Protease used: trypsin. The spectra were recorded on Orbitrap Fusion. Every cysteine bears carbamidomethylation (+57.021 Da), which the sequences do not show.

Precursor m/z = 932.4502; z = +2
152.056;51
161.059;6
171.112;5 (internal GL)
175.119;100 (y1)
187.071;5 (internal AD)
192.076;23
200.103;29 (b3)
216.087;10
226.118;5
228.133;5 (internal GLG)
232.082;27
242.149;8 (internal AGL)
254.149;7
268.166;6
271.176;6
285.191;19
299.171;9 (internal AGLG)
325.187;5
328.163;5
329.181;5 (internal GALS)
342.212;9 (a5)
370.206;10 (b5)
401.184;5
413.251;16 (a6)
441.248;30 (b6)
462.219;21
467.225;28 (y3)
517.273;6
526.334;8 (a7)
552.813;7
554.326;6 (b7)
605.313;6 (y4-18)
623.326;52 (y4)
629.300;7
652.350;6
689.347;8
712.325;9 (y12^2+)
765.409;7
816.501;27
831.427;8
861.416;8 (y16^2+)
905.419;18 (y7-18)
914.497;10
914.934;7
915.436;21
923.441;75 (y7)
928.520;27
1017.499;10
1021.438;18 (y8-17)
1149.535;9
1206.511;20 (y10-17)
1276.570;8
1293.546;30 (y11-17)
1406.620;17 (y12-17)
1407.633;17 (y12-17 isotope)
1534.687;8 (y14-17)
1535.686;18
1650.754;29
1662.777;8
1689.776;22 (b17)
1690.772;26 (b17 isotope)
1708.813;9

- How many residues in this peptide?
  It contains 18 residues.

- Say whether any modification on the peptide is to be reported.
  No modification to report.

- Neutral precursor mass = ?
  1862.886 Da, found by subtracting 1.00728 from the m/z and multiplying the difference by 2.

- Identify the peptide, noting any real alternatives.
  {"AAGLGALSGQDNADRYER": 0.99}

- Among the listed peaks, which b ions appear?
  b3, b5, b6, b7 and b17.